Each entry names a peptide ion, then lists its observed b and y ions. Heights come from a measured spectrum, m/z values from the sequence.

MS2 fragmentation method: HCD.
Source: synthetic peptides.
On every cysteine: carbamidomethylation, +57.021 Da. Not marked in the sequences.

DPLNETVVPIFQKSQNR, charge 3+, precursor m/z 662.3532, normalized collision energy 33
• 175.119:4 "y1"
• 213.087:33 "b2"
• 289.162:2 "y2"
• 316.677:2 "y5^2"
• 326.171:17 "b3"
• 417.220:4 "y3"
• 440.214:10 "b4"
• 454.241:15 "y7^2"
• 504.252:25 "y4"
• 510.783:4 "y8^2"
• 559.309:64 "y9^2"
• 569.257:6 "b5"
• 608.844:19 "y10^2"
• 632.347:21 "y5"
• 658.378:6 "y11^2"
• 670.304:3 "b6"
• 708.902:6 "y12^2"
• 760.406:19 "y6"
• 769.373:5 "b7"
• 773.423:3 "y13^2"
• 830.444:8 "y14^2"
• 868.441:8 "b8"
• 886.986:2 "y15^2"
• 907.474:30 "y7"
• 1020.559:7 "y8"
• 1117.611:100 "y9"
• 1216.680:11 "y10"
• 1315.748:3 "y11"
• 1416.796:2 "y12"

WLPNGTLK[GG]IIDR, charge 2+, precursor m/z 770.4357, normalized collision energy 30
• 175.119:5 "y1"
• 290.146:2 "y2"
• 300.171:6 "b2"
• 403.230:3 "y3"
• 515.306:2 "y8^2"
• 516.314:4 "y4"
• 572.328:3 "y9^2"
• 620.854:100 "y10^2"
• 677.396:6 "y11^2"
• 758.452:7 "y5"
• 871.536:5 "y6"
• 972.584:3 "y7"
• 1029.605:10 "y8"
• 1143.648:6 "y9"
• 1240.701:35 "y10"

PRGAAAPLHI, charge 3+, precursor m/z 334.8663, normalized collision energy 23
• 132.102:3 "y1"
• 156.095:1 "b3^2"
• 191.614:7 "b4^2"
• 227.132:16 "b5^2"
• 240.152:45 "y4^2"
• 254.161:2 "b2"
• 262.651:7 "b6^2"
• 269.161:44 "y2"
• 275.671:4 "y5^2"
• 311.183:6 "b3"
• 382.220:15 "b4"
• 453.257:100 "b5"
• 479.298:64 "y4"
• 524.294:27 "b6"
• 550.335:9 "y5"
• 621.372:2 "y6"
• 734.431:2 "b8"

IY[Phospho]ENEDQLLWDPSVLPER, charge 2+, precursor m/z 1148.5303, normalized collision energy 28
• 175.119:6 "y1"
• 357.121:12 "b2"
• 401.214:47 "y3"
• 486.164:9 "b3"
• 514.298:29 "y4"
• 600.207:7 "b4"
• 613.367:3 "y5"
• 700.399:2 "y6"
• 729.249:7 "b5"
• 797.452:100 "y7"
• 844.276:6 "b6"
• 912.479:42 "y8"
• 972.335:13 "b7"
• 1085.419:19 "b8"
• 1098.558:43 "y9"
• 1198.503:10 "b9"
• 1211.642:35 "y10"
• 1324.726:12 "y11"
• 1384.582:4 "b10"
• 1452.785:6 "y12"
• 1499.609:3 "b11"
• 1567.812:5 "y13"
• 1696.854:1 "y14"
• 1810.897:1 "y15"

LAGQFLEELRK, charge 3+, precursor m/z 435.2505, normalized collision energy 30
• 147.113:6 "y1"
• 185.128:27 "b2"
• 242.150:1 "b3"
• 303.214:9 "y2"
• 337.695:1 "y5^2"
• 370.208:8 "b4"
• 394.237:7 "y6^2"
• 416.298:24 "y3"
• 467.771:29 "y7^2"
• 517.277:10 "b5"
• 531.801:11 "y8^2"
• 545.341:37 "y4"
• 560.311:69 "y9^2"
• 595.830:79 "y10^2"
• 674.383:100 "y5"
• 787.467:73 "y6"
• 934.536:83 "y7"

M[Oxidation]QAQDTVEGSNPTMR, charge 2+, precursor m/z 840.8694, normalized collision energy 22
• 175.119:24 "y1"
• 276.101:79 "b2"
• 347.138:38 "b3"
• 475.197:28 "b4"
• 504.260:72 "y4"
• 590.224:34 "b5"
• 618.303:28 "y5"
• 691.272:10 "b6"
• 703.322:14 "y13^2"
• 705.335:17 "y6"
• 762.356:97 "y7"
• 790.340:28 "b7"
• 891.399:100 "y8"
• 919.383:31 "b8"
• 990.467:38 "y9"
• 1063.436:10 "b10"
• 1091.515:41 "y10"
• 1177.479:21 "b11"
• 1206.542:69 "y11"
• 1334.600:69 "y12"
• 1405.638:79 "y13"

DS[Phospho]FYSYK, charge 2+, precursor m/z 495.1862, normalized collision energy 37
• 147.113:69 "y1"
• 280.639:2 "y4^2"
• 283.033:5 "b2"
• 310.176:69 "y2"
• 397.208:87 "y3"
• 560.271:100 "y4"
• 707.340:7 "y5"

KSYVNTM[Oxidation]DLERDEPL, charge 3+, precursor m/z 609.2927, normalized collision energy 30
• 132.102:5 "y1"
• 216.134:3 "b2"
• 229.155:79 "y2"
• 347.182:2 "b6^2"
• 358.197:2 "y3"
• 379.198:2 "b3"
• 420.700:2 "b7^2"
• 478.266:8 "b4"
• 592.309:6 "b5"
• 629.325:7 "y5"
• 677.327:3 "b11^2"
• 693.357:8 "b6"
• 734.840:13 "b12^2"
• 758.368:29 "y6"
• 799.362:100 "b13^2"
• 840.392:2 "b7"
• 847.888:4 "b14^2"
• 871.452:7 "y7"
• 955.419:12 "b8"
• 986.479:16 "y8"
• 1133.514:1 "y9"

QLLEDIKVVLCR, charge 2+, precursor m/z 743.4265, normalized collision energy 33
• 175.119:21 "y1"
• 242.150:55 "b2"
• 335.150:18 "y2"
• 355.234:32 "b3"
• 387.736:8 "y6^2"
• 444.278:16 "y7^2"
• 448.234:35 "y3"
• 484.277:5 "b4"
• 501.792:12 "y8^2"
• 547.302:67 "y4"
• 566.313:21 "y9^2"
• 599.304:14 "b5"
• 622.855:50 "y10^2"
• 646.370:90 "y5"
• 679.397:22 "y11^2"
• 712.388:6 "b6"
• 774.465:100 "y6"
• 840.483:2 "b7"
• 887.549:61 "y7"
• 939.551:5 "b8"
• 1002.576:69 "y8"
• 1131.619:75 "y9"
• 1244.703:69 "y10"

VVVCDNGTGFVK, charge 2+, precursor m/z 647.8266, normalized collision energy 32
• 147.113:12 "y1"
• 199.144:100 "b2"
• 246.181:6 "y2"
• 298.213:10 "b3"
• 393.250:3 "y3"
• 450.271:12 "y4"
• 458.243:2 "b4"
• 499.224:28 "y9^2"
• 548.758:13 "y10^2"
• 551.319:6 "y5"
• 608.340:15 "y6"
• 722.383:27 "y7"
• 837.410:53 "y8"
• 997.441:88 "y9"
• 1049.472:2 "b10"
• 1096.509:91 "y10"
• 1195.578:6 "y11"

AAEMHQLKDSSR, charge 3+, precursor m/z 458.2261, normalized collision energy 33
• 143.081:45 "b2"
• 175.119:11 "y1"
• 262.151:3 "y2"
• 272.124:11 "b3"
• 296.656:6 "y5^2"
• 349.183:51 "y3"
• 353.198:3 "y6^2"
• 417.227:9 "y7^2"
• 464.210:48 "y4"
• 485.757:100 "y8^2"
• 540.224:3 "b5"
• 551.277:63 "y9^2"
• 556.264:2 "b10^2"
• 592.305:38 "y5"
• 615.798:69 "y10^2"
• 651.317:60 "y11^2"
• 668.282:5 "b6"
• 705.389:51 "y6"
• 781.366:3 "b7"
• 833.448:50 "y7"
• 970.506:13 "y8"

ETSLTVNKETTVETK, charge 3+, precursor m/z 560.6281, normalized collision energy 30
• 147.113:8 "y1"
• 231.098:6 "b2"
• 248.160:30 "y2"
• 377.203:9 "y3"
• 431.214:1 "b4"
• 468.256:8 "y8^2"
• 476.271:10 "y4"
• 525.277:38 "y9^2"
• 574.812:32 "y10^2"
• 577.319:18 "y5"
• 625.335:100 "y11^2"
• 678.367:25 "y6"
• 681.877:21 "y12^2"
• 725.393:56 "y13^2"
• 775.917:8 "y14^2"
• 807.409:22 "y7"
• 873.468:3 "b8"
• 935.504:9 "y8"
• 1002.510:3 "b9"
• 1049.547:14 "y9"
• 1148.616:2 "y10"
• 1249.663:1 "y11"

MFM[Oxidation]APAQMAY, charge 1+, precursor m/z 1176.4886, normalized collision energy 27
• 182.081:2 "y1"
• 253.118:2 "y2"
• 279.116:3 "b2"
• 426.152:33 "b3"
• 497.189:34 "b4"
• 512.217:7 "y4"
• 583.254:2 "y5"
• 594.241:8 "b5"
• 665.279:12 "b6"
• 680.307:100 "y6"
• 751.344:32 "y7"
• 793.337:34 "b7"
• 898.380:4 "y8"
• 924.378:33 "b8"
• 995.415:16 "b9"